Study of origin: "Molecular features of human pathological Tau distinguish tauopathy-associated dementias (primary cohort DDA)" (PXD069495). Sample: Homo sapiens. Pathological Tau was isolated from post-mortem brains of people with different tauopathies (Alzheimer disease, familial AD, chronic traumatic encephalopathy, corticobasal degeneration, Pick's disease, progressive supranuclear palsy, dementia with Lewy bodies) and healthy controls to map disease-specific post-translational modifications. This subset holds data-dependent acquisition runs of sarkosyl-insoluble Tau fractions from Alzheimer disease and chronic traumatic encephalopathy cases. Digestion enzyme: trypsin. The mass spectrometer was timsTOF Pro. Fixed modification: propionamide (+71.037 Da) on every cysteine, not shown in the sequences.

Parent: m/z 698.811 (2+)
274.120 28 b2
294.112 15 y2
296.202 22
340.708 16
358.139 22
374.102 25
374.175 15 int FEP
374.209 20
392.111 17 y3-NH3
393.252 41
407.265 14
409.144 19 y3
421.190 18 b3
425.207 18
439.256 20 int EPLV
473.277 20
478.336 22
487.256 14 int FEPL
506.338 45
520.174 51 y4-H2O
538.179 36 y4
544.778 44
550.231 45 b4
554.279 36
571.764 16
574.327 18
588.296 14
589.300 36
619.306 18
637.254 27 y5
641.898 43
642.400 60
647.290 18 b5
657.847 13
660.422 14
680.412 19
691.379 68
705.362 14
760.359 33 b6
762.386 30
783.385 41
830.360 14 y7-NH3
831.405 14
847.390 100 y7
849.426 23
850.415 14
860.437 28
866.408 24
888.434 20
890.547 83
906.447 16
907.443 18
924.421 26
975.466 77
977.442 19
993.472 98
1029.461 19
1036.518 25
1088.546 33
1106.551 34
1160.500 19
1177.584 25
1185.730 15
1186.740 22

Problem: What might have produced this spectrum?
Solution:
* SWFEPLVEDM[Oxidation]Q, probability 0.99

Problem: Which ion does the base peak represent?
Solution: The peak at m/z 847.390 is y7: the last 7 residues (PLVEDMQ), charge 1+.

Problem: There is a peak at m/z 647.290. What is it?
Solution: What appears at m/z 647.290 is b5, namely the first 5 residues (SWFEP), charge 1+.

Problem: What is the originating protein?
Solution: Apolipoprotein E (APOE, P02649), residues 281 to 291.